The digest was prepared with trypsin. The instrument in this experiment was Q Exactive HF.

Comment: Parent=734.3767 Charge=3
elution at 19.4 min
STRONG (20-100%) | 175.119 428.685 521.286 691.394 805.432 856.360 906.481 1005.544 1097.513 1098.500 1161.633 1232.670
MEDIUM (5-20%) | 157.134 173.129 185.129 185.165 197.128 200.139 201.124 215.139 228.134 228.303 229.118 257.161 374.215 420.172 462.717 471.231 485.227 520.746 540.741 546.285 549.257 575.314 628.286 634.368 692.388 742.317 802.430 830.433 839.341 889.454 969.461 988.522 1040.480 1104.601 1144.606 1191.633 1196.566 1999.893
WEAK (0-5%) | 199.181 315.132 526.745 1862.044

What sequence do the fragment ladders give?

For precursor m/z 734.3767 and charge 3+: neutral mass 2200.108 Da.

The y series is read from the C-terminus and starts from water plus a proton (19.018):
y1 175.119: +156.101 = R
y3 374.215: +199.096 = a mass that would fit A + Q
y4 521.286: +147.071 = F
y5 634.368: +113.082 = L/I
y6 691.394: +57.026 = G
y7 805.432: +114.038 = N
y8 906.481: +101.049 = T
y9 1005.544: +99.063 = V
y10 1104.601: +99.057 = V
y11 1161.633: +57.032 = G
y12 1232.670: +71.037 = A
Delta mass, final y ion to intact peptide (MH+): 968.45 = an unread stretch

The b series goes from the N-terminus, and its starting value is a proton (1.007):
b? 628.286: +627.279 = an unread stretch
b? 742.317: +114.031 = N
b? 856.360: +114.043 = N
b? 969.461: +113.101 = L/I
b? 1040.480: +71.019 = A
b? 1097.513: +57.033 = G
b? 1196.566: +99.053 = V

Putting the steps together: (627.279 Da)NNLAGVVTNGLF(199.096 Da)R. This is not a full sequence. Each L may be isoleucine.

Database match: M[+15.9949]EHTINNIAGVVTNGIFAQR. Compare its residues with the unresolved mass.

The gap of 627.279 is M[+15.9949]EHTI, calculated 627.269.
The gap of 199.096 is AQ, calculated 199.096.
Calculated mass 2200.106 Da; observed 2200.108 Da.

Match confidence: 95%
Fragment assignments: 175.119 y1 +R, 374.215 y3 +AQ, 521.286 y4 +F, 634.368 y5 +I, 691.394 y6 +G, 805.432 y7 +N, 906.481 y8 +T, 1005.544 y9 +V, 1104.601 y10 +V, 1161.633 y11 +G, 1232.670 y12 +A, 628.286 b5, 742.317 b6 +N, 856.360 b7 +N, 428.685 b7++, 969.461 b8 +I, 485.227 b8++, 1040.480 b9 +A, 520.746 b9++, 1097.513 b10 +G, 549.257 b10++, 1196.566 b11 +V, 889.454 y8-NH3, 988.522 y9-NH3, 1144.606 y11-NH3, 839.341 b7-NH3, 420.172 b7-NH3++, 540.741 b10-NH3++, 157.134 int(IA-CO), 173.129 int(VT-CO), 185.129 int(IA), 197.128 int(TI-H2O), 200.139 int(IN-CO), 201.124 int(VT), 215.139 int(TI), 228.134 int(IN)